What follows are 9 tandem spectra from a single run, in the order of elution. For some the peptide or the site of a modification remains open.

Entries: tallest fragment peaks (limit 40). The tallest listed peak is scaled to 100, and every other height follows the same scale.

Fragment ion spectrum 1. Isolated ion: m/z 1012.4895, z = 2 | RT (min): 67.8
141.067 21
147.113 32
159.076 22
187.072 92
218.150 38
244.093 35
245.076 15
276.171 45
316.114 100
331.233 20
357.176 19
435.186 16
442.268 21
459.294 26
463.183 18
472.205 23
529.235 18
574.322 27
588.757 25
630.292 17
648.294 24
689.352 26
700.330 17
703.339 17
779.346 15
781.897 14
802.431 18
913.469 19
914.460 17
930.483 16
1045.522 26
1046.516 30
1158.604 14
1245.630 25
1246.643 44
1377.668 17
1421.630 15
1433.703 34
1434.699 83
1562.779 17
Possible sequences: none found

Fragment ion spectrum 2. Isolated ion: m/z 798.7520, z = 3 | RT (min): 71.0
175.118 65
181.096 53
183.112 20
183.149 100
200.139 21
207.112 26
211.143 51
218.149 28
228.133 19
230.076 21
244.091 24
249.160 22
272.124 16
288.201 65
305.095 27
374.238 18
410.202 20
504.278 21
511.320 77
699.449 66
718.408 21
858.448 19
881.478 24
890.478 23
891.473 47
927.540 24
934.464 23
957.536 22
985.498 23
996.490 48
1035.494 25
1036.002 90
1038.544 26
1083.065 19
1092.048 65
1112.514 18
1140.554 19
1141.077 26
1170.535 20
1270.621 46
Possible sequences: {"IPLTTPRPSATFDDYTLSEIR picked at isotope +1": 0.90}
Backbone bonds with an ion: 9 of 20; Protein: Glutamate synthase domain-containing protein 2 (SAMN04488557_3089, A0A1I7NRR2)
Fragment ions:
mz,ion
183.15,a2
1036.00,y18(2+) iso1
1092.05,y19(2+)
175.12,y1
288.20,y2
211.14,b2
996.49,y8
1035.49,y18(2+)
881.48,y7
934.46,y16(2+)
718.41,y6
504.28,y4

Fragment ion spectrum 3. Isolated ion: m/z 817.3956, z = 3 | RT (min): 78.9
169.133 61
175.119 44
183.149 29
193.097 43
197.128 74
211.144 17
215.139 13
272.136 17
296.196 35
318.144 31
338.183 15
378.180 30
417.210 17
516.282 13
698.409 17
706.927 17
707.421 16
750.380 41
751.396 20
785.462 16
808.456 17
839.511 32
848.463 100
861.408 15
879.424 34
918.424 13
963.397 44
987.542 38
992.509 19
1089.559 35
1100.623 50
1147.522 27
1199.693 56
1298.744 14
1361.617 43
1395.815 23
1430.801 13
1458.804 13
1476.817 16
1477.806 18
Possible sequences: {"VGTGEGPEVDIAVDPLEGTTIC(cam)AK with a sodium ion in place of a proton (+21.982 Da); the site is not settled": 0.40}
Fragment ions:
mz,ion
963.40,b10
1361.62,b14
750.38,y7
1089.56,y10
879.42,y8
378.18,y3
1147.52,b12
992.51,y9
861.41,y8-H2O

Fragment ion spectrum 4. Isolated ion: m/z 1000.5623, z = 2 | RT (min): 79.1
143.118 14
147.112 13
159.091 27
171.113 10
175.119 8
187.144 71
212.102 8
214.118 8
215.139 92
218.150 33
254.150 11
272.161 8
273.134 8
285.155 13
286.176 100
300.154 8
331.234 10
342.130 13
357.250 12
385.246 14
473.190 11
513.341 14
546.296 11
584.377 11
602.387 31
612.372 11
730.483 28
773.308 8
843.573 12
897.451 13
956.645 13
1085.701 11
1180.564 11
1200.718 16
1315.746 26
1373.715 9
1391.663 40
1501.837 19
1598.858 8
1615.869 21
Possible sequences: unassigned

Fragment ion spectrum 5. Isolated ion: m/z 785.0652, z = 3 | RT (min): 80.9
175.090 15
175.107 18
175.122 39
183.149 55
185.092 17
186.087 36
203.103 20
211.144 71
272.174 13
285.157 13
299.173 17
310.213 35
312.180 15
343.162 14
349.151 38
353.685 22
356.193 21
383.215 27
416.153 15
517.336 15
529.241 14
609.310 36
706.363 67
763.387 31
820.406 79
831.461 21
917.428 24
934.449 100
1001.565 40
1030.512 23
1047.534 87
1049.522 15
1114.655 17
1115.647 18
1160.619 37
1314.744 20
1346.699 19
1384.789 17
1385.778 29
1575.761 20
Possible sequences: {"TTYGQIINDWLLNGGPPEAHR picked at isotope +1": 0.99}
Backbone bonds with an ion: 13 of 20; Protein: Methyltransferase domain-containing protein (SAMN04488557_3936, A0A1I7NW62)
Fragment ions:
mz,ion
934.45,y9
1047.53,y10
820.41,y8
706.36,y6
175.12,y1
349.15,int. YGQ
1160.62,y11
609.31,y5
186.09,int. GQ
763.39,y7
383.22,y3
917.43,y9-NH3
1030.51,y10-NH3
353.69,y6(2+)
1575.76,y14
203.10,b2
1346.70,y12
175.11,a2
185.09,b2-H2O
299.17,int. GQI
312.18,y2
343.16,int. IND
529.24,int. INDW
285.16,int. LNG

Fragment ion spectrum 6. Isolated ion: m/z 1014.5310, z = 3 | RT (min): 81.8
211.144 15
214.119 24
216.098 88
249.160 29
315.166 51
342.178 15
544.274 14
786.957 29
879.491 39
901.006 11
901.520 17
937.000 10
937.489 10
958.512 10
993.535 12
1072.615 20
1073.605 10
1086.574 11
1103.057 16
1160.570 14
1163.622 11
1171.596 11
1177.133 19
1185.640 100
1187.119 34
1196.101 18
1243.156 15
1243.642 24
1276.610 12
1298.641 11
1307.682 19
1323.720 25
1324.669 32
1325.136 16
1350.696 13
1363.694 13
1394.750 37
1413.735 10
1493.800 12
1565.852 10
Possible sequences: {"NVQPLFADIDTGGFAVAHNGNLTNALTLR picked at isotope +2": 0.60}
Fragment ions:
mz,ion
1394.75,y13
1323.72,y12
214.12,b2
1072.62,y10
342.18,b3
1493.80,y14
1413.74,y27(2+)

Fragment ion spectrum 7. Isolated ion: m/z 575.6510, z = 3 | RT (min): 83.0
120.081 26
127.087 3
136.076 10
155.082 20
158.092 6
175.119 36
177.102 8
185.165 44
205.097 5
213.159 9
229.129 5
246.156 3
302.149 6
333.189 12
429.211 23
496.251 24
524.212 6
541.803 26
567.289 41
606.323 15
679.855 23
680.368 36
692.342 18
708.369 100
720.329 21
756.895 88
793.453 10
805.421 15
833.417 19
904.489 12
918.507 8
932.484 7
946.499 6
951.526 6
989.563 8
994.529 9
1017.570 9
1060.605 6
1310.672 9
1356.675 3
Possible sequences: {"LVPGFEAPVLLAYSAR with a sodium ion in place of a proton (+21.982 Da); the site is not settled": 0.90}
Protein: Glutamine synthetase (SAMN04488557_1075, A0A1I7N2D0)
Fragment ions:
mz,ion
708.37,y13(2+)
756.90,y14(2+)
185.17,a2
567.29,y5
175.12,y1
680.37,y6
120.08,imm F
496.25,y4
679.86,y12(2+)
155.08,int. PG
833.42,b8
805.42,a8
606.32,y11(2+)
904.49,a9
333.19,y3
136.08,imm Y
793.45,y7
213.16,b2
177.10,int. GF-CO
932.48,b9
158.09,y1-NH3
302.15,int. PGF
524.21,int. PGFE(na)A
1060.61,y10
205.10,int. GF
229.13,y2-NH3
246.16,y2
127.09,int. PG-CO

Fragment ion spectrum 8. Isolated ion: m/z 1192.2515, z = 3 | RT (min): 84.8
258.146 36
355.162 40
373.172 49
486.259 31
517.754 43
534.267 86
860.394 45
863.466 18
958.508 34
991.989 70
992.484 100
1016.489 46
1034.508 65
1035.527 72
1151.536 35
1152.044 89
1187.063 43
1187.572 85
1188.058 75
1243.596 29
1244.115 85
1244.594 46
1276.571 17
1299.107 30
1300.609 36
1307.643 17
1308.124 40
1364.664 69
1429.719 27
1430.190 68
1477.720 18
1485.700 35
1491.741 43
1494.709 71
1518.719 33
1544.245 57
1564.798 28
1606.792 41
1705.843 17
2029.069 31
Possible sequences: {"EKDIVDM(ox)LQLAGFDTSGQVTLFDGRTGEPFDR picked at isotope +1": 0.70, "EKDIVDM(ox)LQ(deam)LAGFDTSGQVTLFDGRTGEPFDR": 0.20}
The 1 Da shift has two readings: isotope or deamidation.
Protein: DNA-directed RNA polymerase subunit beta (rpoB, N0BCF3)
Fragment ions under the best match:
mz,ion
992.48,y18(2+) iso1
1152.04,y21(2+) iso1
534.27,y4
1187.57,y22(2+) iso1
991.99,y18(2+)
1034.51,y9
373.17,b3
1016.49,y9-H2O
1187.06,y22(2+)
517.75,y9(2+)
355.16,b3-H2O
258.15,b2
1151.54,y21(2+)
486.26,b4
1299.11,b24(2+)
1243.60,y23(2+)
1307.64,y24(2+)

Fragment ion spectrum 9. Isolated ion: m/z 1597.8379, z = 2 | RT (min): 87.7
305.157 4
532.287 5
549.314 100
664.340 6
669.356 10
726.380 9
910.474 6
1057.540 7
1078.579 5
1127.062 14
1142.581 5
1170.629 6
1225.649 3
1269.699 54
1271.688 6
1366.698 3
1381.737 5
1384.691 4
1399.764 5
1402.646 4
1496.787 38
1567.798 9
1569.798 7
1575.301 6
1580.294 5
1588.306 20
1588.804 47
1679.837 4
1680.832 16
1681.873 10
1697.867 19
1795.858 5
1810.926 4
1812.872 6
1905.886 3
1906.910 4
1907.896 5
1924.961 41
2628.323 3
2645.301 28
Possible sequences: {"VALSGLTVAEHFRDQGQDVLFFVDNIFR picked at isotope +1": 0.90}
Backbone bonds with an ion: 13 of 27
Fragment ions:
mz,ion
549.31,y4
1269.70,y10
1588.80,parent-NH3(2+)
1924.96,b18
1496.79,b14
2645.30,b24
1588.31,parent-H2O(2+)
1697.87,y14
1680.83,y14-NH3
1127.06,y18(2+)
1681.87,b16
1569.80,y13
1057.54,y8
1812.87,y15
664.34,y5
910.47,y7
1170.63,y9
1795.86,y15-NH3
1907.90,b18-NH3
532.29,y4-NH3
1381.74,b13
1078.58,b11
1142.58,b21(2+)
305.16,y2-NH3
1679.84,y14-H2O
1906.91,b18-H2O
2628.32,b24-NH3
1225.65,b12
1366.70,y11-H2O

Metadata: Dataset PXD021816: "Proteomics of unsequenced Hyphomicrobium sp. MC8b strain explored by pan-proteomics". Source species: Hyphomicrobium sp. MC8b. Differential label-free shotgun proteomics of the unsequenced dichloromethane-degrading bacterium Hyphomicrobium sp. MC8b grown with dichloromethane or methanol as sole carbon source (five biological replicates each in the study), searched against a pan-proteome database of 13 Hyphomicrobium genomes. The aim was to identify proteins needed for dichloromethane degradation, notably the DcmA dehalogenase. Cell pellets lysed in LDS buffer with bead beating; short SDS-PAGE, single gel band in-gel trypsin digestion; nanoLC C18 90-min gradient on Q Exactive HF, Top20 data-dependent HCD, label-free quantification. Sample conditions: strain: MC8b; material: cells; medium: mineral minimal medium; time: exponential phase; genome: PRJEB40967. Digestion was done with trypsin. The peptides were measured on Q Exactive HF.